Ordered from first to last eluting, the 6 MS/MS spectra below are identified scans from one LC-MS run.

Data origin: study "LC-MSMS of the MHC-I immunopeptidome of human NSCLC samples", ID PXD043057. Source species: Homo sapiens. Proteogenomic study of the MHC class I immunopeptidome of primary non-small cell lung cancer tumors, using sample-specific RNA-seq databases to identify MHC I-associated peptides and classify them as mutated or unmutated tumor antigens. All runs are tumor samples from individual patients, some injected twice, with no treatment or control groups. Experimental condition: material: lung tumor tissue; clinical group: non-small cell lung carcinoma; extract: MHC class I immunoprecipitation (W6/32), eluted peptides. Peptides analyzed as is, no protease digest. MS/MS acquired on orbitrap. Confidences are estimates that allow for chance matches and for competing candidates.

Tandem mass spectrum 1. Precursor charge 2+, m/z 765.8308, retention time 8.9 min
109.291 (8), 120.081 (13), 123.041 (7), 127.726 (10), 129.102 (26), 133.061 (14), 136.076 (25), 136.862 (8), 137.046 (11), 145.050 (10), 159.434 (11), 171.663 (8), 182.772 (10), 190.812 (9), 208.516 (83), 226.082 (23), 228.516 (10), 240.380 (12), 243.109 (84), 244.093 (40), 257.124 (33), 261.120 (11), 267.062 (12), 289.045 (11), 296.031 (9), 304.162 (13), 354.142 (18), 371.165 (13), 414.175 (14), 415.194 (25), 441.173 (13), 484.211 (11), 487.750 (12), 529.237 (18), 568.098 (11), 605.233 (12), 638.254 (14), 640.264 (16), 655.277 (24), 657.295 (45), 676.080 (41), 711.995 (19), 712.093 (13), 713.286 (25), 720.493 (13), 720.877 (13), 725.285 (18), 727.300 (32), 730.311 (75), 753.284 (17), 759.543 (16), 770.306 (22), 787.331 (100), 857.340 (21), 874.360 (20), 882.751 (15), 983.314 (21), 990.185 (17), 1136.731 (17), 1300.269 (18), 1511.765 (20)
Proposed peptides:
- ASQQNQSGPSGNNQN (0.99)
Theoretical neutral mass: 1529.6455 Da
Ions assigned:
133.061 → y1
243.109 → y2-18
244.093 → y2-17
261.120 → y2
371.165 → internal-QQN
414.175 → internal-GNNQ
415.194 → b4
529.237 → b5
640.264 → b6-17
657.295 → b6
713.286 → y7-17
727.300 → b7-17
730.311 → y7
770.306 → y8-17
787.331 → y8
857.340 → y9-17
874.360 → y9

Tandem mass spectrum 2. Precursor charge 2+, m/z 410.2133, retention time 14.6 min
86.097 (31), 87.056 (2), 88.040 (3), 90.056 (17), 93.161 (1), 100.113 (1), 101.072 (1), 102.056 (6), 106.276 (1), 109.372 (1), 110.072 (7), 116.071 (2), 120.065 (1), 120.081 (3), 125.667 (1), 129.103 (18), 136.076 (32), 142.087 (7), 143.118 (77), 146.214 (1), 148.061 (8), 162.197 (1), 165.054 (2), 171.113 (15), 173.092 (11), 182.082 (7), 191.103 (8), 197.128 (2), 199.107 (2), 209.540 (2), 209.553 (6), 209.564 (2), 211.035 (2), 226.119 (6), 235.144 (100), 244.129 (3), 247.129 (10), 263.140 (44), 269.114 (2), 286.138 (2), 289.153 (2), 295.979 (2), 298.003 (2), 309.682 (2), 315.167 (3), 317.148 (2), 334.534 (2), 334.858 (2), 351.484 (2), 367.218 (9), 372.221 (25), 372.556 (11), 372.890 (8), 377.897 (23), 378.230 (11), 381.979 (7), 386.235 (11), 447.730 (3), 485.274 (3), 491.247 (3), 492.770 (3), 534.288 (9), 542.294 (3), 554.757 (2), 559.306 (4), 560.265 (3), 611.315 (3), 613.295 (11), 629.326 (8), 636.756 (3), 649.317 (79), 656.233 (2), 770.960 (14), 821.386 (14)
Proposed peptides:
- GLDKAGSTA (0.90)
Theoretical neutral mass: 818.4134 Da
Ions assigned:
86.097 → immonium L/I
88.040 → immonium D
90.056 → y1
143.118 → a2
171.113 → b2
173.092 → y2-18
191.103 → y2
199.107 → b4-17(2+)
244.129 → internal-DK
263.140 → b6-17(2+)
286.138 → b3
315.167 → b7(2+)
317.148 → y4-18
485.274 → b5
534.288 → y6
542.294 → b6
611.315 → b7-18
629.326 → b7
649.317 → y7

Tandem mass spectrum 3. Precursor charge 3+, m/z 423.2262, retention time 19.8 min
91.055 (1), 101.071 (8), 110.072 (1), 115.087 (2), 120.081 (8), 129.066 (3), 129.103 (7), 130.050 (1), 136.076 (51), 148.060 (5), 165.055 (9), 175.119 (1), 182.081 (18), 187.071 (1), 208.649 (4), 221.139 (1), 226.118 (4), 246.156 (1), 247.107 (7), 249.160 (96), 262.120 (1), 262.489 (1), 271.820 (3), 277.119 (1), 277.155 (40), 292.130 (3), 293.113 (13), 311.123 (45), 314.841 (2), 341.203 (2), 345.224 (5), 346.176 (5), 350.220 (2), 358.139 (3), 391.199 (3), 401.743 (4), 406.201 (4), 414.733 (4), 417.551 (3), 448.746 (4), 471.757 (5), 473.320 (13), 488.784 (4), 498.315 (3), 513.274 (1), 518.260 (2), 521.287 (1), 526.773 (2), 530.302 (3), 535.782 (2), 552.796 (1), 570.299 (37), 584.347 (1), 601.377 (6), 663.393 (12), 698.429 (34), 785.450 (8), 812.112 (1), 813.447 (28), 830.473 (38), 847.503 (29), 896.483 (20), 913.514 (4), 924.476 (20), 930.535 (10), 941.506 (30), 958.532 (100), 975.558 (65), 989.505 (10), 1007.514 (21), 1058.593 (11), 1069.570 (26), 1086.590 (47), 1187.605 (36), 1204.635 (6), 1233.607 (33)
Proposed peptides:
- RRQKFNQQY (0.85)
Theoretical neutral mass: 1266.6582 Da
Ions assigned:
101.071 → immonium Q
120.081 → immonium F
136.076 → immonium Y
182.081 → y1
221.139 → b3(2+)
292.130 → y2-18
293.113 → y2-17
417.551 → precursor-17(3+)
813.447 → b6-17
830.473 → b6
930.535 → a7
941.506 → b7-17
958.532 → b7
1058.593 → a8
1069.570 → b8-17
1086.590 → b8
Likely co-fragmented peptide: GRLQDPQKVAR (3+, m/z 423.25): y1 175.119, y2 246.156, y3 345.224, y4 473.320, b5 570.299, y5 601.377, y6 698.429

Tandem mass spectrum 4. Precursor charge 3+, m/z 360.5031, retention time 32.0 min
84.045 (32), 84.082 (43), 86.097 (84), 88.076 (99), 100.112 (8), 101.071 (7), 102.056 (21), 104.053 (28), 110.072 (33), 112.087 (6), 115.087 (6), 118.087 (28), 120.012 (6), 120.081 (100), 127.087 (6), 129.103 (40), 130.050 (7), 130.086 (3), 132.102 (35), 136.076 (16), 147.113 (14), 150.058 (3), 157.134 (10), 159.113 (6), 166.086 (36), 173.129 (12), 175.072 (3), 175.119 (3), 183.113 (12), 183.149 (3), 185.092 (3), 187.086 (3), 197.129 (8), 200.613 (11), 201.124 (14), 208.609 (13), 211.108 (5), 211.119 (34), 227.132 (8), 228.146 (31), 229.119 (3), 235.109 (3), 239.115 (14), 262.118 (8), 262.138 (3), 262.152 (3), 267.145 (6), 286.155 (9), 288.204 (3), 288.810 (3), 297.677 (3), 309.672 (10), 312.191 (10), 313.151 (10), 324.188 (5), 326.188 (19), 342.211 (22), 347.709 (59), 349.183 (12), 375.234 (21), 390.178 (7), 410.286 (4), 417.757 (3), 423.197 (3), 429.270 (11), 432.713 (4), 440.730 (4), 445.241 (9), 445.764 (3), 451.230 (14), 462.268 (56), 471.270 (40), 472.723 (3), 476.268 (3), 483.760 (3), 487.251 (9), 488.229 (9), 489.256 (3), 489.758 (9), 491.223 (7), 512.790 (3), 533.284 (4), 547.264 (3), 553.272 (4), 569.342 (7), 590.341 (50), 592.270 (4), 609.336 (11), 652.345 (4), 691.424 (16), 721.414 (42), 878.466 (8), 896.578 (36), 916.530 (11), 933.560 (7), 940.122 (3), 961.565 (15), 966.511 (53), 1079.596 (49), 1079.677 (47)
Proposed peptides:
- ARMETTHSF (0.95)
Theoretical neutral mass: 1078.4866 Da
Ions assigned:
84.045 → immonium E-18
102.056 → immonium E
104.053 → immonium M
110.072 → immonium H
112.087 → immonium R-17
120.081 → immonium F
166.086 → y1
211.119 → b2-17
228.146 → b2
235.109 → y2-18
390.178 → y3
488.229 → b4
491.223 → y4
592.270 → y5
Likely co-fragmented peptide: ARKDFSSRL (3+, m/z 360.54): y1 132.102, y2 288.204, y3 375.234, y4 462.268, b4 471.270, y5 609.336

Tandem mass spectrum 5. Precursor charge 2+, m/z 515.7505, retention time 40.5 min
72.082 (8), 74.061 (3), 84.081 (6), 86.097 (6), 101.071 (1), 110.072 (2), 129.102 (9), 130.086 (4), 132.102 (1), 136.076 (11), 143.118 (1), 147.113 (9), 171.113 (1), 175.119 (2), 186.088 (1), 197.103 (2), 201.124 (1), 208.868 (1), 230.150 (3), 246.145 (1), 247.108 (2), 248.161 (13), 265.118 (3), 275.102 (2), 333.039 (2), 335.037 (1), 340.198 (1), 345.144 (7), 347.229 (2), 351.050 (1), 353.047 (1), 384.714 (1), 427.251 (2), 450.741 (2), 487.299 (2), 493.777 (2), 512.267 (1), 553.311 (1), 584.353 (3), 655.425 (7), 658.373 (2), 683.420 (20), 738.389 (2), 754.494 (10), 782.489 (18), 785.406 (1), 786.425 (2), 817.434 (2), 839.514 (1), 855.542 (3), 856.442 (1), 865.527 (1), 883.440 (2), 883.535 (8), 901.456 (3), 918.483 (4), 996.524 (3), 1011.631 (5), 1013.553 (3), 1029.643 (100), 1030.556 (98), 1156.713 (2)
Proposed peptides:
- EYGQVNHAL (0.85)
Theoretical neutral mass: 1029.4880 Da
Ions assigned:
72.082 → immonium V
86.097 → immonium L/I
101.071 → immonium Q
110.072 → immonium H
132.102 → y1
136.076 → immonium Y
265.118 → a2
275.102 → b2-18
340.198 → y3
553.311 → y5
738.389 → y7
901.456 → y8
Likely co-fragmented peptide: GRILSGVVTK (2+, m/z 515.32): y1 147.113, y2 248.161, y3 347.229, b6 584.353, b7 683.420, b8 782.489, b9 883.535

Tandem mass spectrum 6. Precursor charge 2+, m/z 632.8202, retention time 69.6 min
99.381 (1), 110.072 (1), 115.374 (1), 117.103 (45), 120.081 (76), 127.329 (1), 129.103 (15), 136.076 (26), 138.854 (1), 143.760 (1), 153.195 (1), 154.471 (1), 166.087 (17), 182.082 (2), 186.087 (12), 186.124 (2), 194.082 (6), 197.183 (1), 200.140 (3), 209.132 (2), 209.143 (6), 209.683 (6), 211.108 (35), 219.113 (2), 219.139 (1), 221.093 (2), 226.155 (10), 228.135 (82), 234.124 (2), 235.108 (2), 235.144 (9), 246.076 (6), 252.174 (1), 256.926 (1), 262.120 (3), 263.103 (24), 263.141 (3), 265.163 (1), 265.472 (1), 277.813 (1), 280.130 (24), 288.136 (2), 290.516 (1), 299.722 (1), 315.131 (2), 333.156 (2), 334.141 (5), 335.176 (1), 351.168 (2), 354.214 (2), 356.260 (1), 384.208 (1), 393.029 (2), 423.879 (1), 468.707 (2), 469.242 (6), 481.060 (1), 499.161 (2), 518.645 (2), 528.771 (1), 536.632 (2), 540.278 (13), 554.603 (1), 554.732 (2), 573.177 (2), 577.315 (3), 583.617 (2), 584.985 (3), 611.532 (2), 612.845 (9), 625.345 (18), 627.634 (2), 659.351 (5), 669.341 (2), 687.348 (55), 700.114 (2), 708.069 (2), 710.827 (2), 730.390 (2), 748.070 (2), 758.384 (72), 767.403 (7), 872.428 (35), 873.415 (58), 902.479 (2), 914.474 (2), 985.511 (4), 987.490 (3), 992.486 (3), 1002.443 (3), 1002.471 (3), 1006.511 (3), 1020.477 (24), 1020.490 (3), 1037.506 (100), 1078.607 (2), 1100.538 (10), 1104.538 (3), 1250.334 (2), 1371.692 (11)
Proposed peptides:
- VQPKQDAFANF (0.90)
Theoretical neutral mass: 1263.6248 Da
Ions assigned:
120.081 → immonium F
166.087 → y1
186.087 → internal-AN
200.140 → a2
211.108 → b2-17
219.113 → internal-AF
226.155 → internal-PK
228.135 → b2
262.120 → y2-18
263.103 → y2-17
280.130 → y2
315.131 → internal-QDA
333.156 → y3-18
334.141 → y3-17
351.168 → y3
354.214 → internal-QPK
384.208 → b7(2+)
469.242 → internal-PKQD
540.278 → internal-PKQDA
687.348 → internal-PKQDAF
767.403 → b7
914.474 → b8
985.511 → b9
1020.477 → y9-17
1037.506 → y9